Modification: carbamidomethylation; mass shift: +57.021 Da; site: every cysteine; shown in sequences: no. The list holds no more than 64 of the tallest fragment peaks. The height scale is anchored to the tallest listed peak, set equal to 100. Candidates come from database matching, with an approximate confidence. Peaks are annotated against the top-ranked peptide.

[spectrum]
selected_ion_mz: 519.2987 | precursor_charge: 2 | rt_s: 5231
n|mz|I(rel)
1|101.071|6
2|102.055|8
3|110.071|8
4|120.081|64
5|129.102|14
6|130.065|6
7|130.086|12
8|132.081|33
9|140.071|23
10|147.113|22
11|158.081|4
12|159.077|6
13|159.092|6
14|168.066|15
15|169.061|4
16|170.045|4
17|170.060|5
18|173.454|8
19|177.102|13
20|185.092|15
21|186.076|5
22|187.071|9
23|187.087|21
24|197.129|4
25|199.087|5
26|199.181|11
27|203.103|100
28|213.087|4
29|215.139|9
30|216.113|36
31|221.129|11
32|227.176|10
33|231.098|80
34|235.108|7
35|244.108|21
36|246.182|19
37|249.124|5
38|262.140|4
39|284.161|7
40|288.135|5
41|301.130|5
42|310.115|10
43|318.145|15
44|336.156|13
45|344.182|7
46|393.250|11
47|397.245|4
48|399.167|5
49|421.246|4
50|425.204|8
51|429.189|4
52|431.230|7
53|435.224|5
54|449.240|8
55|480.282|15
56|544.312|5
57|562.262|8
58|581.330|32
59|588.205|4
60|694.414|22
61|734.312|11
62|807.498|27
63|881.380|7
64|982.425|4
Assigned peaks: 147.113 is y1; 246.182 is y2; 393.250 is y3; 480.282 is y4; 581.330 is y5; 694.414 is y6; 807.498 is y7; 231.098 is b2; 344.182 is b3; 129.102 is y1-H2O; 130.086 is y1-NH3; 213.087 is b2-H2O; 203.103 is a2; 197.129 is internal LT-H2O; 199.181 is internal LL-CO; 215.139 is internal LT; 227.176 is internal LL; 235.108 is internal SF; 318.145 is internal TSF-H2O; 336.156 is internal TSF; 435.224 is internal TSFV; 449.240 is internal LTSF; 102.055 is immonium E; 120.081 is immonium F
Proposed peptides:
1) TELLTSFVK (0.99)
PTMs: none; Formula: C48H80N10O15; Theoretical neutral mass: 1036.5805 Da; Mass error: +2.3 ppm; Bonds covered: 7 of 8; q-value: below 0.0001

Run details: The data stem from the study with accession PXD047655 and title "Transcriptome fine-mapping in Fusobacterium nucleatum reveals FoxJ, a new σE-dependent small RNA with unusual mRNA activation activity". The sample was taken from Fusobacterium nucleatum subsp. nucleatum ATCC 23726. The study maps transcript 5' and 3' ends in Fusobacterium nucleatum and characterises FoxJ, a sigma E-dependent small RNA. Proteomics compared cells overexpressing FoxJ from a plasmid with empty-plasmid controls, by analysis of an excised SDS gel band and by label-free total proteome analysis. Sample details: strain: ATCC 23726; material: cells; genome: NZ_CP028109.1. Enzyme used for proteolysis: trypsin. Mass spectrometer Orbitrap Fusion, fragmentation HCD.